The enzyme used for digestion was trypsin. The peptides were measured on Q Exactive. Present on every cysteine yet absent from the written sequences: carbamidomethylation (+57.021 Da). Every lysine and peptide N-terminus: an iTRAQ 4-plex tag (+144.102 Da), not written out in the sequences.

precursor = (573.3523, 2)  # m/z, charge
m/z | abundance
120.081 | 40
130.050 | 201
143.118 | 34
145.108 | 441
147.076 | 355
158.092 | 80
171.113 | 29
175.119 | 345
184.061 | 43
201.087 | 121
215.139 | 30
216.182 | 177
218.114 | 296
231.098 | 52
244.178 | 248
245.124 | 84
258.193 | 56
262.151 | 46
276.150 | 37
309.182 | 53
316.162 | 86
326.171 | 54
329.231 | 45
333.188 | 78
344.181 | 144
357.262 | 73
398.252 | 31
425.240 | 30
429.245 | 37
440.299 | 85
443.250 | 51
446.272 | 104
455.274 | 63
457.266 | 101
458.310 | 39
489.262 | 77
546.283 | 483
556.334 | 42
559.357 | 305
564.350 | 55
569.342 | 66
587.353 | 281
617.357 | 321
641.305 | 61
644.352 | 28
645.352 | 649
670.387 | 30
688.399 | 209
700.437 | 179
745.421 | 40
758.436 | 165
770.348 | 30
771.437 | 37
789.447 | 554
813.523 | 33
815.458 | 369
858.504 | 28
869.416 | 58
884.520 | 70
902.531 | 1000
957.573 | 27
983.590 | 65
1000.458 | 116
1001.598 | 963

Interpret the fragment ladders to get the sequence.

The precursor sits at m/z 573.3523 with charge 2+, so the neutral mass is 1144.690 Da.

y ladder, starting at 19.018 for water plus a proton, read from the C-terminus:
y1 175.119: +156.101 = R
y2 262.151: +87.032 = S
y3 333.188: +71.037 = A
y4 446.272: +113.084 = L/I
y5 559.357: +113.085 = L/I
y6 688.399: +129.042 = E
y7 789.447: +101.048 = T
y8 902.531: +113.084 = L/I
Step from the last y ion to MH+: 243.17 = V with the terminal +144.10

From the N-terminus, the b series, with one proton (1.007) as its origin:
b1 244.178: +243.171 = V with the terminal +144.10
b2 357.262: +113.084 = L/I
b3 458.310: +101.048 = T
b4 587.353: +129.043 = E
b5 700.437: +113.084 = L/I
b6 813.523: +113.086 = L/I
Final b -> MH+ less water: 314.16 = unidentified residues

The peptide that matches is VLTEIIASR, with a calculated mass of 1144.694 Da. Caveat: nothing in these steps tells L from I.

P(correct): 99%
Fragment assignments: cleaved tag 145.108; y_1-NH3 158.092; y_1 175.119; int. LT 215.139; a_1 216.182; int. TE 231.098; b_1 244.178; y_2-NH3 245.124; y_2 262.151; y_3-NH3 316.162; int. LTE-H2O 326.171; y_3 333.188; int. LTE 344.181; b_2 357.262; y_4-NH3 429.245; b_3-H2O 440.299; y_4 446.272; int. LTEI 457.266; b_3 458.310; y_5 559.357; precursor-H2O²⁺ 564.350; b_4-H2O 569.342; b_4 587.353; y_6-H2O 670.387; y_6 688.399; b_5 700.437; y_7-H2O 771.437; y_7 789.447; b_6 813.523; y_8-H2O 884.520; y_8 902.531